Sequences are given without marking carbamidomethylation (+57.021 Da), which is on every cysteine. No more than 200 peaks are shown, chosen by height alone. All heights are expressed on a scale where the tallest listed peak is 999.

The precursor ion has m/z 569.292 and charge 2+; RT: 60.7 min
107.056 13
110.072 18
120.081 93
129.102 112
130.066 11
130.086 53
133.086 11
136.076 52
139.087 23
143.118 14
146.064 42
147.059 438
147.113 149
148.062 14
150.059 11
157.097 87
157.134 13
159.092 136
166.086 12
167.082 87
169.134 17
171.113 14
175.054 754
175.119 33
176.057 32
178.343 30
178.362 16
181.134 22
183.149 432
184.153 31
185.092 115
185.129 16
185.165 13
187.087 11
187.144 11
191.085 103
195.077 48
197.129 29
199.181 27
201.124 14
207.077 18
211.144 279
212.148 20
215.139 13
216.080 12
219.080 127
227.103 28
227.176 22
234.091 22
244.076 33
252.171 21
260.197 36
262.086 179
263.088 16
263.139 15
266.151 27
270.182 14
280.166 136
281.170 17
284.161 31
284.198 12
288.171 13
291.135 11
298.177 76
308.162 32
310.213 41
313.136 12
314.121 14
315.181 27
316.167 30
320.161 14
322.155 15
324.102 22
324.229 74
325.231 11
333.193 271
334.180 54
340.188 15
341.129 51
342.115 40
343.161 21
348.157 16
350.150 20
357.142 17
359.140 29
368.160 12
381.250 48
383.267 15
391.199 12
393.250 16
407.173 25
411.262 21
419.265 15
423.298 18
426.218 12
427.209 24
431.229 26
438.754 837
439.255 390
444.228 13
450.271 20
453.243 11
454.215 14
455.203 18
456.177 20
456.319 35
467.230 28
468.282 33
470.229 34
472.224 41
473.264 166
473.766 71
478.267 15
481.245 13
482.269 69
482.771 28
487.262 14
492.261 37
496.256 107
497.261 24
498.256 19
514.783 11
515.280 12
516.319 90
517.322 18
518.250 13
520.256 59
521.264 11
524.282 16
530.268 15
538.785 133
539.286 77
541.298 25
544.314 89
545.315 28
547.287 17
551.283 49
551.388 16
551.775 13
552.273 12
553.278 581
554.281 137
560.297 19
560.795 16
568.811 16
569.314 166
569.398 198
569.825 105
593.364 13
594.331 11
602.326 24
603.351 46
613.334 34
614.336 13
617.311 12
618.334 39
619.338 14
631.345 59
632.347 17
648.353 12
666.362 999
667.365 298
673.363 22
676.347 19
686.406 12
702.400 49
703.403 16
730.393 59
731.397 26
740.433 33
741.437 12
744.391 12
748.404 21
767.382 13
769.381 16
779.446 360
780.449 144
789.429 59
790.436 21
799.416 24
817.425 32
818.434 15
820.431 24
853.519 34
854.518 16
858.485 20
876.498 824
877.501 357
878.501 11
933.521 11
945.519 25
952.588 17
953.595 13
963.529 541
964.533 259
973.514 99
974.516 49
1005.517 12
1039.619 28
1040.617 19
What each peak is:
- y1 +K, 147.11
- y2 +W, 333.19
- y3 +Y, 496.26
- y4 +G, 553.28
- y5 +L, 666.36
- y6 +I, 779.45
- y7 +P, 876.50
- y7^2, 438.75
- y8 +S, 963.53
- y8^2, 482.27
- b1 +[+43.0058]-M, 175.05
- b2 +S, 262.09
- b3 +P, 359.14
- b4 +I, 472.22
- y1-H2O, 129.10
- y1-NH3, 130.09
- y2-H2O, 315.18
- y2-NH3, 316.17
- y8-H2O, 945.52
- y8-H2O^2, 473.26
- b2-H2O, 244.08
- b3-H2O, 341.13
- b4-H2O, 454.22
- a1, 147.06
- a2, 234.09
- a4, 444.23
- LG-CO internal, 143.12
- SP-CO internal, 157.10
- SP-H2O internal, 167.08
- LG internal, 171.11
- PI-CO internal, 183.15
- SP internal, 185.09
- IL-CO internal, 199.18
- PI internal, 211.14
- IL internal, 227.18
- SPI-H2O internal, 280.17
- ILG internal, 284.20
- SPI internal, 298.18
- YW-CO internal, 322.16
- PIL internal, 324.23
- YW internal, 350.15
- PILG internal, 381.25
- GYW internal, 407.17
- SPIL internal, 411.26
- LGYW internal, 520.26
- PILGY internal, 544.31
- PILGYW internal, 730.39
- Imm-Y, 136.08
- Imm-W, 159.09
- a1 iso1, 148.06
- b1 iso1, 176.06
- PI-CO internal iso1, 184.15
- PI internal iso1, 212.15
- b2 iso1, 263.09
- SPI-H2O internal iso1, 281.17
- PIL internal iso1, 325.23
- y7^2 iso1, 439.26
- y8-H2O^2 iso1, 473.77
- y8^2 iso1, 482.77
- y3 iso1, 497.26
- LGYW internal iso1, 521.26
- PILGY internal iso1, 545.32
- y4 iso1, 554.28
- y5 iso1, 667.37
- PILGYW internal iso1, 731.40
- y6 iso1, 780.45
- y7 iso1, 877.50
- y7 iso2, 878.50
- y8 iso1, 964.53
Match: [+43.0058]-MSPILGYWK (prob. 90%)
Mods: carbamylation on the N-terminus | Chemical formula: C54H80N12O13S | Share of listed intensity explained: 74% | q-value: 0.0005 | Organism: Schistosoma japonicum | Precursor neutral mass: 1136.569 Da | Stretches of unproven order: none

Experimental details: The sample material stems from Arabidopsis thaliana. Conditions of this sample: material: whole seedlings; time: 11 days old. The digest was prepared with trypsin. Fragmentation by HCD; spectra measured on Orbitrap Fusion Lumos.